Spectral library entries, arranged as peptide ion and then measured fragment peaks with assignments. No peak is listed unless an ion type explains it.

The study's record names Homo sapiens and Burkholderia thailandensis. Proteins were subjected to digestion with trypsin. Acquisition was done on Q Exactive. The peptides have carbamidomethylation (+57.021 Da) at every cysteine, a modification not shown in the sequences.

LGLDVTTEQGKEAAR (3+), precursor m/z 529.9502
143.118	47	a2
171.113	66	b2
175.120	20	y1
185.092	11	internal TT-H2O
187.108	34	internal DV-CO
201.124	19	internal VT
203.103	11	internal TT
215.102	16	internal DV
229.118	19	internal LD
284.196	8	b3
286.140	43	internal GLD
316.149	8	internal DVT
317.193	17	y3
371.697	10	y7-NH3²⁺
385.208	11	internal GLDV
435.725	12	y8-H2O²⁺
444.731	11	y8²⁺
446.236	21	y4
486.249	9	y9-H2O²⁺
495.254	39	y9²⁺
545.778	99	y10²⁺
595.313	53	y11²⁺
631.352	46	y6
643.819	9	y12-H2O²⁺
644.320	12	y12-H2O²⁺+i
652.826	100	y12²⁺
709.368	29	y13²⁺
737.878	81	y14²⁺
742.386	7	y7-NH3
759.412	38	y7
888.455	30	y8
989.501	34	y9
1090.550	35	y10
Assignment confidence: 0.99

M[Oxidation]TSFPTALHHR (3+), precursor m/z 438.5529
110.072	21	Imm-H
120.081	54	Imm-F
175.119	36	y1
221.095	8	a2
225.122	11	y3²⁺
249.092	15	b2
312.178	24	y2
317.184	8	y5²⁺
367.706	9	y6²⁺
407.227	9	y7-H2O²⁺
416.233	100	y7²⁺
449.237	35	y3
489.767	13	y8²⁺
562.320	20	y4
633.359	29	y5
734.407	26	y6
831.459	39	y7
Assignment confidence: 0.99

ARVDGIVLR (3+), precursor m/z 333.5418
175.119	83	y1
194.140	11	y3²⁺
211.119	15	b2-NH3
228.146	8	b2
271.176	10	y2-NH3
288.203	67	y2
387.271	100	y3
442.241	24	b4
499.263	95	b5
584.352	19	a6
612.346	17	b6
Assignment confidence: 0.99

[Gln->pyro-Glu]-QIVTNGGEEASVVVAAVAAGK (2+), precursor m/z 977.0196
204.134	31	y2
216.098	41	internal TN
275.170	20	y3
324.193	27	b3
346.209	81	y4
358.136	24	internal NGGE
407.228	48	b4-H2O
425.237	36	b4
445.274	31	y5
516.310	39	y6
587.354	50	y7
596.306	74	b6
636.302	20	b7-NH3
686.415	39	y8
785.484	65	y9
884.557	34	y10
971.593	92	y11
1042.617	100	y12
1171.664	75	y13
1414.739	45	y16
Assignment confidence: 0.99